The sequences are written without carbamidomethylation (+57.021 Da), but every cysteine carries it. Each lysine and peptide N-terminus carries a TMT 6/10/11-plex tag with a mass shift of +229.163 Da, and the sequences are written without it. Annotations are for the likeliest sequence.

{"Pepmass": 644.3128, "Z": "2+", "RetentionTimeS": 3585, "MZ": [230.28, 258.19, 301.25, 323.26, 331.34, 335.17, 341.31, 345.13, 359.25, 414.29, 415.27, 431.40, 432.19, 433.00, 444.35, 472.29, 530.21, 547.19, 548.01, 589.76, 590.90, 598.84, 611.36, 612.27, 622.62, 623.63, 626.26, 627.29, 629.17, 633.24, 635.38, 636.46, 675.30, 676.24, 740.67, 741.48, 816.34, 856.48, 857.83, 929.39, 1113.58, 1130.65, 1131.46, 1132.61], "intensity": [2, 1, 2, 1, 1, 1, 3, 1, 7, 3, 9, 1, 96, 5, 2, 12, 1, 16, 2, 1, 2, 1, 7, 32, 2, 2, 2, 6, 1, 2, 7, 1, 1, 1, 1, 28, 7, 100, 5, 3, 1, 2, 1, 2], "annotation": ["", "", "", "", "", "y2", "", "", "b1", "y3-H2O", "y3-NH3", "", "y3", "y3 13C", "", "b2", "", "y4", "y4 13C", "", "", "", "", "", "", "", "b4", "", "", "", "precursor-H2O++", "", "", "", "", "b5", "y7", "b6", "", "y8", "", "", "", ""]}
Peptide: ELPGDDPCR
How sure: 0.99
Precursor mass error: -1.4 ppm
Intensity explained: 77%
Bond coverage: 6 of 8
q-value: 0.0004
Protein match: UDP-glucuronic acid decarboxylase 1 (PAPYR_10609, A0ABQ8U5L2)
Position in protein: 279-287
Protein's organism: Paratrimastix pyriformis
Residues whose order the peaks leave open: P3-G4, C8-R9

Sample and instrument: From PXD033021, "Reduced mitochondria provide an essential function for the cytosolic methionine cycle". Sampled organism(s): Paratrimastix pyriformis. The enzyme used for digestion was trypsin. The mass spectrometer used was Orbitrap Fusion, with CID as the fragmentation method. Low-resolution MS/MS; allow 0.5 m/z on fragment masses.